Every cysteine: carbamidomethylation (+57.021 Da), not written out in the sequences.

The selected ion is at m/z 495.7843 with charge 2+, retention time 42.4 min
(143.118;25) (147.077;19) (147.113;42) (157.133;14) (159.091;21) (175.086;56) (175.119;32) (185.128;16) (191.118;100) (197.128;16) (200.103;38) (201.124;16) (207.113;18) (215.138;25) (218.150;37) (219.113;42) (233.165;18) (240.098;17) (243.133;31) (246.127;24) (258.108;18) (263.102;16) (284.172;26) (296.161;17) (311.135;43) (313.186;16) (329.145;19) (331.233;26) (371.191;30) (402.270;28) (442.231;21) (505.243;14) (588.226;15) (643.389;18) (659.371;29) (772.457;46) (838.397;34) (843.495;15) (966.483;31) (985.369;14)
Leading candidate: FALEQALAK, 99%
Mass error: -0.5 ppm | Bonds covered: 7 of 8 | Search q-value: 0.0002 | Organism: Madurella mycetomatis | Measured neutral mass: 989.554 Da | Residues whose order the peaks leave open: E4-Q5
Labelled peaks:
147.113: y1
191.118: a2
201.124: y2-17
218.150: y2
219.113: b2
311.135: EQA-18 internal
313.186: QAL internal
329.145: EQA internal
331.233: y3
371.191: LEQ internal
402.270: y4
442.231: ALEQ internal
659.371: y6
772.457: y7
843.495: y8

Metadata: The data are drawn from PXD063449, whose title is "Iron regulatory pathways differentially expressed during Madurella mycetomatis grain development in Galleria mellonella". The sample originates from Madurella mycetomatis. Digestion: trypsin. The fragmentation method was HCD, and the measurements were made on Q Exactive.